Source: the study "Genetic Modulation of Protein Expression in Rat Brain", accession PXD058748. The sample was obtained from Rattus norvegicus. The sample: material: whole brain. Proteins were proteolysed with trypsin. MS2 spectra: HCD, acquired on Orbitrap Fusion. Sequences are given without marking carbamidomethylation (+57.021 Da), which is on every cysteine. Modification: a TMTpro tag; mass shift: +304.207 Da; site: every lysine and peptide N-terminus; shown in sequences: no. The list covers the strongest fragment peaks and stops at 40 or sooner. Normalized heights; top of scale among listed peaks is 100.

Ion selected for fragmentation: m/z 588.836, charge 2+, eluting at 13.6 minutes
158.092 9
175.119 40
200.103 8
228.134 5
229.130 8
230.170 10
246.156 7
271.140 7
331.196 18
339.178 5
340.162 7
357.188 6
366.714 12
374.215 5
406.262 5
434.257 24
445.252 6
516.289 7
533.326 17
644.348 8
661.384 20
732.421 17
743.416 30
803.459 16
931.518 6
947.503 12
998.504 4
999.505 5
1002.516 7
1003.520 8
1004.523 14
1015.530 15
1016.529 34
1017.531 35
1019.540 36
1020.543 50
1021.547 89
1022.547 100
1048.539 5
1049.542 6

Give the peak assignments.
175.12 [y1+], 743.42 [y7+], 434.26 [b1+], 661.38 [b3+], 732.42 [b4+], 533.33 [b2+], 803.46 [b5+], 158.09 [y1-NH3+], 229.13 [y2-NH3+], 644.35 [y6+], 246.16 [y2+], 516.29 [y5+], 271.14 [int. QAA], 931.52 [b6+], 445.25 [y4+], 357.19 [y3-NH3+], 406.26 [a1+], 374.22 [y3+]

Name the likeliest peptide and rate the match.
EVQAAQAR
Match confidence: near certain

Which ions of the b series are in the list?
b1, b2, b3, b4, b5 and b6.